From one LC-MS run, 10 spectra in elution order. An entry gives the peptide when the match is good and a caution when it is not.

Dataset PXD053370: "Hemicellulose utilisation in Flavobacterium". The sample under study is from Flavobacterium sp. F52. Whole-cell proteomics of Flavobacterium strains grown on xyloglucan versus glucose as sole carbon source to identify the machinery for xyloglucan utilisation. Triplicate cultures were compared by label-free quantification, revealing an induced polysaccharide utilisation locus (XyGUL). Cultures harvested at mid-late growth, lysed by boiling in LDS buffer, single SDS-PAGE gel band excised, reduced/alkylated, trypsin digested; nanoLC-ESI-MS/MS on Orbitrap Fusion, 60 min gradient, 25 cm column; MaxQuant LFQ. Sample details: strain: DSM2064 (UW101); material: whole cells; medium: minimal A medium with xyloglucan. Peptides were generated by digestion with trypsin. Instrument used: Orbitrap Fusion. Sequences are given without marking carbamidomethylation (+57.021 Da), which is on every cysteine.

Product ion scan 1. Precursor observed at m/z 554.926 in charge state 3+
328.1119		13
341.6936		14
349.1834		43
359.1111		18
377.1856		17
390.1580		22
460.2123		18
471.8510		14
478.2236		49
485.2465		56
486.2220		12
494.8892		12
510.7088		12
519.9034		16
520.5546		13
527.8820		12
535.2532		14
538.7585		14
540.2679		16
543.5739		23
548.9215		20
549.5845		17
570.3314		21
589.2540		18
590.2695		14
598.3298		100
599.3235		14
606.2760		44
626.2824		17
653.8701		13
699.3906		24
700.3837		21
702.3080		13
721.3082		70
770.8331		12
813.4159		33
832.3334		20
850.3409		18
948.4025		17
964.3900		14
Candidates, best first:
1. AREQITNEDQESSR, near certain, 99%
Explained intensity: 59%
Order not fixed by the main ion series: A1-Q4, S12-R14
Fragment assignments:
- 349.1834: y3
- 460.2123: y4-H2O
- 478.2236: y4
- 485.2465: b4
- 548.9215: parent-H2O 3+
- 570.3314: a5
- 589.2540: y5-NH3
- 598.3298: b5
- 606.2760: y5
- 699.3906: b6
- 721.3082: y6
- 813.4159: b7
- 832.3334: y7-H2O
- 850.3409: y7
- 964.3900: y8

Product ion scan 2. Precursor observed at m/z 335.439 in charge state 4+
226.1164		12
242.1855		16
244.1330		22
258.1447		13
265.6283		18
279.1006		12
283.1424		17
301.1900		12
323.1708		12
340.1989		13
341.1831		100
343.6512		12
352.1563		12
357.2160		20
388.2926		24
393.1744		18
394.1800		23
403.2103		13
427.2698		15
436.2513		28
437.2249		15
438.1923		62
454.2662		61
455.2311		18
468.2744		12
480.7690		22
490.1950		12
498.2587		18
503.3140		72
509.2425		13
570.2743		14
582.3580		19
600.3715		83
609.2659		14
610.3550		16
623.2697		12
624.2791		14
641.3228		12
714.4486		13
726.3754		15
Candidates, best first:
1. VDKPNANPDKIK, very likely, 90%
Explained intensity: 47%
Order not fixed by the main ion series: V1-N7, K10-K12
Fragment assignments:
- 242.1855: y2-H2O
- 283.1424: int. PNA
- 340.1989: int. KPN
- 341.1831: int. DKP
- 357.2160: int. DKI
- 388.2926: y3
- 454.2662: int. PDKI
- 503.3140: y4
- 582.3580: y5-H2O
- 600.3715: y5
- 609.2659: int. PNANPD

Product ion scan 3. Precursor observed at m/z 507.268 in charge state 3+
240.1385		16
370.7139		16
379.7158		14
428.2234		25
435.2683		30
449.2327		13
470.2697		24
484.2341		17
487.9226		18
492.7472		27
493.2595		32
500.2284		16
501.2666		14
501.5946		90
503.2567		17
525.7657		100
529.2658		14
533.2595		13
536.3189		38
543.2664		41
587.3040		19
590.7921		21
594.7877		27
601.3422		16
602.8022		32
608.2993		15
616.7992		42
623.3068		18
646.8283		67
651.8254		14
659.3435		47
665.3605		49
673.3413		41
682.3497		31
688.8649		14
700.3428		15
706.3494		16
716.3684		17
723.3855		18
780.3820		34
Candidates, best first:
1. ARLENRDETFIR, near certain, 99%
Explained intensity: 61%
Order not fixed by the main ion series: A1-R2, L3-E4, N5-R6
Fragment assignments:
- 370.7139: b6 2+
- 428.2234: b7 2+
- 435.2683: y3
- 470.2697: b4
- 484.2341: b8-NH3 2+
- 492.7472: b8 2+
- 501.2666: parent-H2O 3+
- 501.5946: parent-NH3 3+
- 525.7657: y8 2+
- 536.3189: y4
- 543.2664: b9 2+
- 616.7992: b10 2+
- 646.8283: y10 2+
- 665.3605: y5
- 673.3413: b11 2+
- 716.3684: y11-NH3 2+
- 723.3855: b6-NH3
- 780.3820: y6

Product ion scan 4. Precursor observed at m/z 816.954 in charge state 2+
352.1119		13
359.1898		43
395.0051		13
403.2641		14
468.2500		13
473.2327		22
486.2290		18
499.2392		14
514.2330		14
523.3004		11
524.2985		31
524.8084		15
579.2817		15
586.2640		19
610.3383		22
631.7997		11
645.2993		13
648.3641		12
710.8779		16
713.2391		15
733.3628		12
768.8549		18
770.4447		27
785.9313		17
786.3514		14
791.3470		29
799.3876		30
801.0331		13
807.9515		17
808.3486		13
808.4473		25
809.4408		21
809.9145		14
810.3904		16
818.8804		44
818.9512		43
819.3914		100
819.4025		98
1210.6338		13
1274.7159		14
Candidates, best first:
1. VIRDHEIIAINPDK, very likely, 90%
Explained intensity: 22%
Order not fixed by the main ion series: V1-I2, R3-I7, I8-A9, P12-K14
Fragment assignments:
- 359.1898: y3
- 473.2327: y4
- 524.2985: b9 2+
- 710.8779: y12 2+
- 733.3628: b6-NH3
- 770.4447: y7
- 807.9515: parent-H2O 2+
- 808.4473: parent-NH3 2+
- 1274.7159: b11

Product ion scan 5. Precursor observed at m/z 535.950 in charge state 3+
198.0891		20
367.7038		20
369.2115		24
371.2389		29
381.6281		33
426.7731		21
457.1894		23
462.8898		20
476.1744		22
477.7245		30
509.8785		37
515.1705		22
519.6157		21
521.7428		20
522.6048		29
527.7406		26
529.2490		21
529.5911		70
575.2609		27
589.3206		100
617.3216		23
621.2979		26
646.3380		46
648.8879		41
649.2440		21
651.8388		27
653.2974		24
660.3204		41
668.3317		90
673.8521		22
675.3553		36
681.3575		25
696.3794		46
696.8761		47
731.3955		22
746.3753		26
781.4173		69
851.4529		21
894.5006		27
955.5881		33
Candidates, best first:
1. GSAVNPWLIYSDKR, very likely, 90%
Explained intensity: 28%
Protein: TonB-dependent receptor, plug (NU08_2201, A0A444VYC0)
Order not fixed by the main ion series: G1-S2, A3-V4, P6-W7, Y10-R14
Fragment assignments:
- 198.0891: b3-H2O
- 589.3206: y9 2+
- 646.3380: y10 2+
- 668.3317: y5
- 731.3955: y12 2+
- 781.4173: y6
- 894.5006: y7

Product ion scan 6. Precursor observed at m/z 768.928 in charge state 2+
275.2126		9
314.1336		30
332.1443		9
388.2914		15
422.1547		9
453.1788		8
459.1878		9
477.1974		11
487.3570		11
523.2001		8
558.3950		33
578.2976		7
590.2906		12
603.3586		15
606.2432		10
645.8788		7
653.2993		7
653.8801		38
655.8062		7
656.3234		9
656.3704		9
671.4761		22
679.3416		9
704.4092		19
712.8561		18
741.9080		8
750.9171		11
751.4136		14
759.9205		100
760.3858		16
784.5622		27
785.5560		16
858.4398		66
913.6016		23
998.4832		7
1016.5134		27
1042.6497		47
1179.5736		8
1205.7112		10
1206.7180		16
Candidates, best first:
1. ETTYEEILAVLKK, near certain, 99%
Explained intensity: 59%
Protein: Glyceraldehyde-3-phosphate dehydrogenase (gapA, A0A1G5HCQ8)
Order not fixed by the main ion series: L11-K13
Fragment assignments:
- 314.1336: b3-H2O
- 332.1443: b3
- 388.2914: y3
- 422.1547: int. YEE
- 477.1974: b4-H2O
- 487.3570: y4
- 523.2001: int. TYEE
- 558.3950: y5
- 603.3586: y10 2+
- 606.2432: b5-H2O
- 653.8801: y11 2+
- 671.4761: y6
- 704.4092: y12 2+
- 759.9205: parent-H2O 2+
- 784.5622: y7
- 913.6016: y8
- 1042.6497: y9
- 1205.7112: y10

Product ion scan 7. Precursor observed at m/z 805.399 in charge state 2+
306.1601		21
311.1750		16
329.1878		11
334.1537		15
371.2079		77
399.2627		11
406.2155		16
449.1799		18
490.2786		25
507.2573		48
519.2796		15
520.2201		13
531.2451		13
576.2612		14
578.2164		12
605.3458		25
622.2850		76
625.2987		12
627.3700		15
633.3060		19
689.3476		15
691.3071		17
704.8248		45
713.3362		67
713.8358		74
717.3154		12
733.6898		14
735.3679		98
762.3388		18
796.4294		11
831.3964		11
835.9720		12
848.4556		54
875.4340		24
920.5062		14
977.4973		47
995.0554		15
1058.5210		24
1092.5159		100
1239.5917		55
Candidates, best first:
1. LAWFDELLDTQMK, likely, 70%
2. IAWFDELLDTQMK, long shot, 30%
Fragment assignments for the leading candidate:
- 306.1601: int. WF-CO
- 334.1537: int. WF
- 371.2079: b3
- 406.2155: y3
- 449.1799: int. WFD
- 507.2573: y4
- 520.2201: int. AWFD
- 622.2850: y5
- 633.3060: b5
- 704.8248: y11-NH3 2+
- 713.3362: y11 2+
- 713.8358: y11 2+ 13C
- 735.3679: y6
- 762.3388: b6
- 848.4556: y7
- 875.4340: b7
- 977.4973: y8
- 1092.5159: y9
- 1239.5917: y10

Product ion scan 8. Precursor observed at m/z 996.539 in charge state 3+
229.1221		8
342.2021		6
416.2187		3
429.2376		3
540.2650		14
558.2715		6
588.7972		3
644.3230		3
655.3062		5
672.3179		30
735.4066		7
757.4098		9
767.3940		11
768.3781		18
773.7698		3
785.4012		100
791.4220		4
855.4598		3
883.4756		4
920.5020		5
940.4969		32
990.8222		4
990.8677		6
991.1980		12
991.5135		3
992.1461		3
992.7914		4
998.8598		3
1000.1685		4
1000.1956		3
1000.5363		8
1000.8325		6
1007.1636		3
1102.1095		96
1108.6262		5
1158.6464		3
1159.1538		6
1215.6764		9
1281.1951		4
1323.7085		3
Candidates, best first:
1. DLISENIPLIGIEPSAILTFRDEYLR, very likely, 90%
Explained intensity: 84%
Order not fixed by the main ion series: D1-L2, P8-I10, G11-I12, E13-R26
Fragment assignments:
- 229.1221: b2
- 342.2021: b3
- 429.2376: b4
- 540.2650: b5-H2O
- 558.2715: b5
- 644.3230: a6
- 672.3179: b6
- 757.4098: a7
- 767.3940: b7-H2O
- 768.3781: b7-NH3
- 785.4012: b7
- 855.4598: y14 2+
- 920.5020: y24 3+
- 940.4969: y16 2+
- 990.8677: parent-NH3 3+
- 991.1980: parent-NH3 3+ 13C
- 1102.1095: y19 2+
- 1108.6262: b10
- 1158.6464: y20 2+
- 1159.1538: y20 2+ 13C
- 1215.6764: y21 2+
- 1323.7085: y23 2+

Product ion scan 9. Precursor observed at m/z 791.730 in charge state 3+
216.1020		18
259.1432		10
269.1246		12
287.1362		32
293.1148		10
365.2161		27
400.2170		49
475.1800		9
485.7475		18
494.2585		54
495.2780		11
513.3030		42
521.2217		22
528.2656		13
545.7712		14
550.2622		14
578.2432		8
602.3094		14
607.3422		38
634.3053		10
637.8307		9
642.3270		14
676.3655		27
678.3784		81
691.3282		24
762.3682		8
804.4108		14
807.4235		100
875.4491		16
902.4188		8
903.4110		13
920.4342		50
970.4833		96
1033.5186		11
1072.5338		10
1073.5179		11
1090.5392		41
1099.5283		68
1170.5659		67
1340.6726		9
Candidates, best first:
1. NTAILYDELGLAEYEAIEAFK, near certain, 99%
Explained intensity: 85%
Order not fixed by the main ion series: N1-A3, D7-E8, A19-K21
Fragment assignments:
- 259.1432: a3
- 269.1246: b3-H2O
- 287.1362: b3
- 293.1148: int. EY
- 365.2161: y3
- 400.2170: b4
- 485.7475: y8 2+
- 494.2585: y4
- 513.3030: b5
- 521.2217: int. LYDE
- 550.2622: y9 2+
- 607.3422: y5
- 642.3270: y11 2+
- 676.3655: b6
- 678.3784: y6
- 807.4235: y7
- 902.4188: b8-H2O
- 903.4110: b8-NH3
- 920.4342: b8
- 970.4833: y8
- 1033.5186: b9
- 1072.5338: b10-H2O
- 1073.5179: b10-NH3
- 1090.5392: b10
- 1099.5283: y9
- 1170.5659: y10
- 1340.6726: y12

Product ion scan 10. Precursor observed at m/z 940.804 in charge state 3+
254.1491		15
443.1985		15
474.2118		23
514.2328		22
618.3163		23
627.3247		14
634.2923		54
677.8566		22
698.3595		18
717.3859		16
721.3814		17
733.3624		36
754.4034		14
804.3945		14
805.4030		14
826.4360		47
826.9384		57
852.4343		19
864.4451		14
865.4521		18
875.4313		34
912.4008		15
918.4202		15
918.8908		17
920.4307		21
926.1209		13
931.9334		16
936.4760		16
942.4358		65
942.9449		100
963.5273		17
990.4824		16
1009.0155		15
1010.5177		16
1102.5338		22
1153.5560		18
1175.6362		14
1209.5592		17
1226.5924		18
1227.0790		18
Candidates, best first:
1. AWGQALATAGSIGLGVSAGYNAAVGSEWR, very likely, 90%
Explained intensity: 27%
Order not fixed by the main ion series: A1-Q4, T8-A18, G19-N21, G25-R29
Fragment assignments:
- 443.1985: b4
- 514.2328: b5
- 627.3247: b6
- 634.2923: y5
- 698.3595: b7
- 733.3624: y6
- 804.3945: y7
- 805.4030: y7 13C
- 852.4343: b9-H2O
- 875.4313: y8
- 1209.5592: y11